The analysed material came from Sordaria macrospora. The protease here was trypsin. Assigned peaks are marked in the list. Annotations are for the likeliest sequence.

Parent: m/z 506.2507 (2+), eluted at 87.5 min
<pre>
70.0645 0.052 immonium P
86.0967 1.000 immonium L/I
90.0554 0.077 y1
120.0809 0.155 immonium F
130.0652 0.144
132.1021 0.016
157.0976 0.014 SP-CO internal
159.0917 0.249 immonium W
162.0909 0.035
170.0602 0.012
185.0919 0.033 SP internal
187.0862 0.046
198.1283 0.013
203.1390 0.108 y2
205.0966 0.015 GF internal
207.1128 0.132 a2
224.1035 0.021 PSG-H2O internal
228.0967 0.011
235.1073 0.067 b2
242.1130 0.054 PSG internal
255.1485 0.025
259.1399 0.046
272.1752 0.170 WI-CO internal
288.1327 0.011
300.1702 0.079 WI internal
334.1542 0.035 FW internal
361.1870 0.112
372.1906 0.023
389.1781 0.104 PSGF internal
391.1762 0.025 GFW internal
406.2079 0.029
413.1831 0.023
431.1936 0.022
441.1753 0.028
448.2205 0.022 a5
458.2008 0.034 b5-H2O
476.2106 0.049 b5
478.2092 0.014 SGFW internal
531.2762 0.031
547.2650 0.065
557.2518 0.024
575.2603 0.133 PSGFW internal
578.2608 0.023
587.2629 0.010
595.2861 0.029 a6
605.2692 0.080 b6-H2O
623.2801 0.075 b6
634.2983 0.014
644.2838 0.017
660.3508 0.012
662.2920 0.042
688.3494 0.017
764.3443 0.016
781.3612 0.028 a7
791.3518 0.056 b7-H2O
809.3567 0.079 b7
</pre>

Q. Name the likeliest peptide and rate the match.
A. FSPSGFWIA
Confidence: 0.98
Could also be: none in contention

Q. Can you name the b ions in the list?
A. b2, b5, b6 and b7.